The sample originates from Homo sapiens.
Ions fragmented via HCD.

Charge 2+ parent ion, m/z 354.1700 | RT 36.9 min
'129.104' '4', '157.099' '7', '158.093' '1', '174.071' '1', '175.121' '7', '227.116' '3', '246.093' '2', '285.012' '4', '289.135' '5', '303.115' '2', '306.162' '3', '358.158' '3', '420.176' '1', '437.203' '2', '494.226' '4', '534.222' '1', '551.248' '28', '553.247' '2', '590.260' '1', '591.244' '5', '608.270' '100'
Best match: VGGGMMR
Estimated confidence: probable, 90%
Modifications: none
Elemental formula: C27H50N10O8S2
Theoretical neutral mass: 706.3255 Da
Precursor mass error: -0.0 ppm
Intensity explained: 92%
Bond coverage: 6 of 6
Protein: Ras GTPase-activating protein-binding protein 2 (G3BP2, Q9UN86)
Position in protein: 441-447
Measured neutral mass: 706.325 Da
Residues whose order the peaks leave open: none
Fragment annotation:
'129.104' '4' [a2], '157.099' '7' [b2], '158.093' '1' [y1-NH3], '174.071' '1' [unknown], '175.121' '7' [y1], '227.116' '3' [unknown], '246.093' '2' [internal GGM], '285.012' '4' [unknown], '289.135' '5' [y2-NH3], '303.115' '2' [internal GGGM], '306.162' '3' [y2], '358.158' '3' [unknown], '420.176' '1' [y3-NH3], '437.203' '2' [y3], '494.226' '4' [y4], '534.222' '1' [y5-NH3], '551.248' '28' [y5], '553.247' '2' [unknown], '590.260' '1' [unknown], '591.244' '5' [y6-NH3], '608.270' '100' [y6]